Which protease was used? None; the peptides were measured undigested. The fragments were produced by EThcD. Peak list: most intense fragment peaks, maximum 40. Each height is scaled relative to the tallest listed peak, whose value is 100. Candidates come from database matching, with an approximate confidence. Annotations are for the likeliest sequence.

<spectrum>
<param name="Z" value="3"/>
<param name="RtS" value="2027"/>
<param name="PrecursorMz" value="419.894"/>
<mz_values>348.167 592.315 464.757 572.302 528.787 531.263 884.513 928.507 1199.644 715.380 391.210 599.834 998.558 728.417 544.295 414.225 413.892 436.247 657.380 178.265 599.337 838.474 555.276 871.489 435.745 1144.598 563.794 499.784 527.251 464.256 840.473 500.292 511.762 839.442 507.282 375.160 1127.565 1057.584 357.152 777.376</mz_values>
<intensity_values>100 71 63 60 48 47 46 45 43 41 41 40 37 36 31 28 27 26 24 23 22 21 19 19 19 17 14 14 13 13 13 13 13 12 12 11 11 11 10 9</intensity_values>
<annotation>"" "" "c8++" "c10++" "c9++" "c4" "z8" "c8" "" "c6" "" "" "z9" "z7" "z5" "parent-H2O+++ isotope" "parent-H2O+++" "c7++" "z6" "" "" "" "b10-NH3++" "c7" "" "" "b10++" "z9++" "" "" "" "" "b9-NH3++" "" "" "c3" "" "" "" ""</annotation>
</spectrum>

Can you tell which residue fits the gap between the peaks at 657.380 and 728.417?
The gap equals 71.037 and corresponds to alanine (A), which has a residue mass of 71.037.

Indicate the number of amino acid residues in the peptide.
11 residues in total.

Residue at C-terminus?
L/I, leucine or isoleucine.

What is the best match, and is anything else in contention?
QDNRALRGQSL
Confidence in the match: 99%

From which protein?
Histone-lysine N-methyltransferase, H3 lysine-79 specific (DOT1L, Q8TEK3), residues 587 to 597.